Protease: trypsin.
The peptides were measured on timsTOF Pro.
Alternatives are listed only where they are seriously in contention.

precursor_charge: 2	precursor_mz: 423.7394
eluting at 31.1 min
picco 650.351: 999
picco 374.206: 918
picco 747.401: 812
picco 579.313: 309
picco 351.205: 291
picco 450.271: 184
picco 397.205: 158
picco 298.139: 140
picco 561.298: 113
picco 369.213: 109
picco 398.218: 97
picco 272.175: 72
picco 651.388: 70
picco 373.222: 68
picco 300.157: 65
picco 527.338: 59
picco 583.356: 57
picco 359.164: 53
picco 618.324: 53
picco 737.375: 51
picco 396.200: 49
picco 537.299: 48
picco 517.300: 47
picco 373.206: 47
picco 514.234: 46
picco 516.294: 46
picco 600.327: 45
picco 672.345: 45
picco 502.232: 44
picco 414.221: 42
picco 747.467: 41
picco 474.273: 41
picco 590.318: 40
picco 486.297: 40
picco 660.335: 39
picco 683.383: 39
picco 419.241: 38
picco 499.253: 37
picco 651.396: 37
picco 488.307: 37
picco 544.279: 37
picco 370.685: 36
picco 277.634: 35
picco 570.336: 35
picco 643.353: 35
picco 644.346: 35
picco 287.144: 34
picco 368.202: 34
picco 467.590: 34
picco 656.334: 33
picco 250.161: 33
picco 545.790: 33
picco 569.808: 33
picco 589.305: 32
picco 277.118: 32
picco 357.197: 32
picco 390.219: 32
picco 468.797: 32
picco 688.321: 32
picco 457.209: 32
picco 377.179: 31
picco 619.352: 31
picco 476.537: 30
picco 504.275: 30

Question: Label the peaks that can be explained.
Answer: 351.205: y3 +FGK; 450.271: y4 +V; 579.313: y5 +E; 650.351: y6 +A; 747.401: y7 +P; 374.206: y7²⁺; 397.205: b4; 643.353: b6 +VF; 561.298: y5-H2O; 369.213: a4; 298.139: int(PAE); 300.157: int(AEV); 544.279: int(PAEVF)

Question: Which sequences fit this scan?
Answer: VPAEVFGK, near certain, 99%

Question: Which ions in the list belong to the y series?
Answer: y3, y4, y5, y6 and y7.

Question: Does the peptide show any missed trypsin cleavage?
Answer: No, none.